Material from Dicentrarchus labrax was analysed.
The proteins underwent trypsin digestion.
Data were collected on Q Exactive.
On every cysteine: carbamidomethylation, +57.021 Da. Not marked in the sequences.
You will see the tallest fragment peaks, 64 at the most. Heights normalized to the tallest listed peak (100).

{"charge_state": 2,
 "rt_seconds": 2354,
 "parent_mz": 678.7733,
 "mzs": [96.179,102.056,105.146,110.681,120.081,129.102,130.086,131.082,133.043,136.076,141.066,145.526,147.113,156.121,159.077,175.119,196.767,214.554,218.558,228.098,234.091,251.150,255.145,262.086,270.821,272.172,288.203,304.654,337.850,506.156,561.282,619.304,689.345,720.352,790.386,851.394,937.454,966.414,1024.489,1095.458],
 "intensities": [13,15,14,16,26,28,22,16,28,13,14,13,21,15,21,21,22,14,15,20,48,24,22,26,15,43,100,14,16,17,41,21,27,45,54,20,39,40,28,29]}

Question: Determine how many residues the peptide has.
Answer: 11 residues in total.

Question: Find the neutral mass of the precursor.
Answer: Subtract 1.00728 from the m/z and multiply the result by 2: 1355.532 Da.

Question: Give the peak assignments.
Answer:
y1 +R: 175.119
y2 +L: 288.203
y5 +TDD: 619.304
y6 +T: 720.352
y7 +M: 851.394
y8 +D: 966.414
y9 +E: 1095.458
b2 +CT: 262.086
b4 +ED: 506.156
a1: 133.043
a2: 234.091
immonium E: 102.056

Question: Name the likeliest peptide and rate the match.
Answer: CTEDMTTDDLR
Match confidence: 99%
Other candidates: none